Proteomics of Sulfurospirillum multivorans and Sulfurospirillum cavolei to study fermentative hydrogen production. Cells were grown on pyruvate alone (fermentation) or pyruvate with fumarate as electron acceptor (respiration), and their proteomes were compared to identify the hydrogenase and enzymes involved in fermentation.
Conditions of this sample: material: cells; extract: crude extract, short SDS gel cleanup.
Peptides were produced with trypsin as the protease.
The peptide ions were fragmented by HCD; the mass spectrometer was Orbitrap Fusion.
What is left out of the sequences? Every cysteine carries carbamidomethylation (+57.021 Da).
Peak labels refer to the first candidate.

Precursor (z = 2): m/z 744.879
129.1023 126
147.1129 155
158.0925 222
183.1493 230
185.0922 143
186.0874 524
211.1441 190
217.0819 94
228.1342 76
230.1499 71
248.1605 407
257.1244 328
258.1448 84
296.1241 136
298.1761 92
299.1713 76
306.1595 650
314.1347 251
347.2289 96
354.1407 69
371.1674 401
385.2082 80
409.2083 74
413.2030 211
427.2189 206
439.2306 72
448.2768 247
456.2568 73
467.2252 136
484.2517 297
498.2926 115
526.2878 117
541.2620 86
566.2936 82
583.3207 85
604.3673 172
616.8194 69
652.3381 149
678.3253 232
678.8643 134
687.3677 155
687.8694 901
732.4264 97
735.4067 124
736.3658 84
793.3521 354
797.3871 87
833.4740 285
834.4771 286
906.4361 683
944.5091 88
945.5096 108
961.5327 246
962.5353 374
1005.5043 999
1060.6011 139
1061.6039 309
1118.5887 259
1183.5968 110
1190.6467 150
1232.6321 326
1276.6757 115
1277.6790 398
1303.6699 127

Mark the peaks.
a2: 158.0925
b2: 186.0874
int(NI): 228.1342
int(EK-CO): 230.1499
b3: 257.1244
int(EK): 258.1448
int(ANI): 299.1713
y2: 306.1595
b4-NH3: 354.1407
b4: 371.1674
a5: 456.2568
b5-NH3: 467.2252
b5: 484.2517
b6-NH3: 566.2936
b6: 583.3207
y10 2+: 616.8194
y11 2+: 652.3381
y5: 678.3253
p-NH3 2+: 736.3658
y6: 793.3521
y7: 906.4361
y8: 1005.5043
y9: 1118.5887
b11: 1183.5968
y10: 1232.6321
y11: 1303.6699

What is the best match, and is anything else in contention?
#1 NAANIVIDEKDMR: 99%
Another precursor seems to contribute: LPSEVQTQGVTVTK, charge 2, m/z 743.91; its peaks: y1 147.1129, b2 211.1441, y2 248.1605, b3 298.1761, y3 347.2289, b4 427.2189, y4 448.2768, b5 526.2878, y6 604.3673, y7 732.4264, y8 833.4740, y9 961.5327, y10 1060.6011, y12 1276.6757